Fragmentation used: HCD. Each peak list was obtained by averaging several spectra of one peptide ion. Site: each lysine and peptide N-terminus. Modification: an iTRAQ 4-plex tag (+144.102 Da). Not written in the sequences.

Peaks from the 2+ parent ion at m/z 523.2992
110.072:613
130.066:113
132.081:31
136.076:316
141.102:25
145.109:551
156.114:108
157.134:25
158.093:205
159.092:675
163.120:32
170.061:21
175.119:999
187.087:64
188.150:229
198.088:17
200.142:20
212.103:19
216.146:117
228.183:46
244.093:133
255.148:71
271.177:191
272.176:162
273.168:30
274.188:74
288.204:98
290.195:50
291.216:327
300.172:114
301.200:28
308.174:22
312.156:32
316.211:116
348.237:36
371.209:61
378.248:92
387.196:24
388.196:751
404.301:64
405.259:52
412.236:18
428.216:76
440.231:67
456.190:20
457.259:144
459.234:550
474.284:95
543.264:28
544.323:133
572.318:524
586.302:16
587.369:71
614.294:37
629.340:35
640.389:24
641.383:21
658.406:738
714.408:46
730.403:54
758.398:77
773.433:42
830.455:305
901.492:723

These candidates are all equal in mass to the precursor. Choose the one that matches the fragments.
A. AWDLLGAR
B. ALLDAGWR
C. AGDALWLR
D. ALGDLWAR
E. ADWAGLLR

C
Matches among the b and y ions: 3 for A, 3 for B, 13 for C, 4 for D and 5 for E.

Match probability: 99%
Explained peaks:
- 145.11: cleaved tag
- 158.09: y(1)-NH3
- 159.09: W immonium
- 175.12: y(1)
- 188.15: a(1)
- 216.15: b(1)
- 244.09: internal GDA
- 271.18: y(2)-NH3
- 272.18: internal LW-CO
- 273.17: b(2)
- 288.20: y(2)
- 300.17: internal LW
- 371.21: internal ALW
- 388.20: b(3)
- 457.26: y(3)-NH3
- 459.23: b(4)
- 474.28: y(3)
- 544.32: a(5)
- 572.32: b(5)
- 587.37: y(4)
- 641.38: y(5)-NH3
- 658.41: y(5)
- 730.40: a(6)
- 758.40: b(6)
- 773.43: y(6)
- 830.46: y(7)